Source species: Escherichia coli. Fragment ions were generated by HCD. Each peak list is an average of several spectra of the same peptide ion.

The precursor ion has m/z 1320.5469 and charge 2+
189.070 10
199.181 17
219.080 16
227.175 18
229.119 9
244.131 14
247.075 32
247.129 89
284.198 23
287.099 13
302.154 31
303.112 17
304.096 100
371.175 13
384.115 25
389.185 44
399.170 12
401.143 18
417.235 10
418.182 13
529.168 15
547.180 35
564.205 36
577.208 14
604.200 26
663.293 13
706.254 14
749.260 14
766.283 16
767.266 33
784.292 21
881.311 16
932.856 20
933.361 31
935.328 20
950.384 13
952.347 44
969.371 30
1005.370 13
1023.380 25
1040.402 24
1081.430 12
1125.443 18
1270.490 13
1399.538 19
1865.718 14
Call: GGDGNYGYNAATEEYGNMIDMGILD
P(correct): 90%
Molecular formula: C111H162N28O43S2; Calculated monoisotopic mass: 2639.0792 Da; Intensity explained: 74%; Backbone bonds with an ion: 11 of 24; Source protein: Chaperonin GroEL (groEL, P0A6F5); Organism: Escherichia coli; Order not fixed by the main ion series: G1-G4, G7-Y8, N9-A10, T12-E13, Y15-I19, D20-M21, G22-I23, L24-D25
Peak assignments: 247.129 [y2], 417.235 [y4], 663.293 [y6], 287.099 [b4], 401.143 [b5], 564.205 [b6], 784.292 [b8], 969.371 [b10], 1040.402 [b11], 1270.490 [b13], 1399.538 [b14], 229.119 [y2-H2O], 384.115 [b5-NH3], 547.180 [b6-NH3], 604.200 [b7-NH3], 766.283 [b8-H2O], 767.266 [b8-NH3], 881.311 [b9-NH3], 952.347 [b10-NH3], 1023.380 [b11-NH3], 189.070 [int MG], 199.181 [int IL-CO], 219.080 [int DM-CO], 227.175 [int IL], 244.131 [int AAT], 247.075 [int DM], 284.198 [int GIL], 302.154 [int MGI], 303.112 [int GNM], 304.096 [int DMG]